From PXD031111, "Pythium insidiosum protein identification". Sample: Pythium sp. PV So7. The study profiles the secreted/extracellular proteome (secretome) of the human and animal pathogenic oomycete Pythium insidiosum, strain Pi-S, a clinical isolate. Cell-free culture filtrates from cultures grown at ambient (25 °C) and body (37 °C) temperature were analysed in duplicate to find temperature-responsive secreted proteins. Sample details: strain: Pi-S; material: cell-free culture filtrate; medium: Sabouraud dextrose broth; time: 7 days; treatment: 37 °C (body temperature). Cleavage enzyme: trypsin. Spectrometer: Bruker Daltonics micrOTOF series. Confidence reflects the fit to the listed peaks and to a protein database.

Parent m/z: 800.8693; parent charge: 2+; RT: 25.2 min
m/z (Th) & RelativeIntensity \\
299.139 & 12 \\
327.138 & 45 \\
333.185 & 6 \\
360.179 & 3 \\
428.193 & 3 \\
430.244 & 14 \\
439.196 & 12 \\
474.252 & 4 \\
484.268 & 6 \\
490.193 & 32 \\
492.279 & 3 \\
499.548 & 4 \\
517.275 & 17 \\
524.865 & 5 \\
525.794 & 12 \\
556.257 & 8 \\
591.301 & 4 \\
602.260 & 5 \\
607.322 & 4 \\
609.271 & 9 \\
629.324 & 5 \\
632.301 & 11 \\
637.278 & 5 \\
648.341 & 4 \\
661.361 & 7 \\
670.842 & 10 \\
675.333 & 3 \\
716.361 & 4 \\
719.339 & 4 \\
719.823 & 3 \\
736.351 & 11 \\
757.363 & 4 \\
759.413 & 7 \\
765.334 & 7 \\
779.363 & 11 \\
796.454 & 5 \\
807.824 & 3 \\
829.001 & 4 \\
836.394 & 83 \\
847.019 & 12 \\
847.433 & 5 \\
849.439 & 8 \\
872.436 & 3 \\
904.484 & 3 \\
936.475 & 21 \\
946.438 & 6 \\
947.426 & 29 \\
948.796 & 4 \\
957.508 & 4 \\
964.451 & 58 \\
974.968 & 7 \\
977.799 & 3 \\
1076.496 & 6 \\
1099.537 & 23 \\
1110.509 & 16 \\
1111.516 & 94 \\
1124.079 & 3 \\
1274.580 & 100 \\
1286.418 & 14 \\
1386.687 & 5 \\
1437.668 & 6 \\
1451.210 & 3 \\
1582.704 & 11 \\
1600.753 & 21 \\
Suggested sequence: YYYFQGFDSPWK, probability 99%
Chemical formula: C81H97N15O20; Calculated mass: 1599.7034 Da; Mass error: +12.9 ppm; Explained intensity: 66%; Neutral mass: 1599.724 Da; Stretches of unproven order: P10-K12
Peak assignments: {"y3": 430.244, "y4": 517.275, "y5": 632.301, "y6": 779.363, "y7": 836.394, "y8": 964.451, "y9": 1111.516, "y9++": 556.257, "y10": 1274.580, "y11": 1437.668, "y11++": 719.339, "b2": 327.138, "b3": 490.193, "b4": 637.278, "b5": 765.334, "y8-H2O": 946.438, "y8-NH3": 947.426, "a2": 299.139, "a4": 609.271, "int YFQ": 439.196, "int YYFQ": 602.260}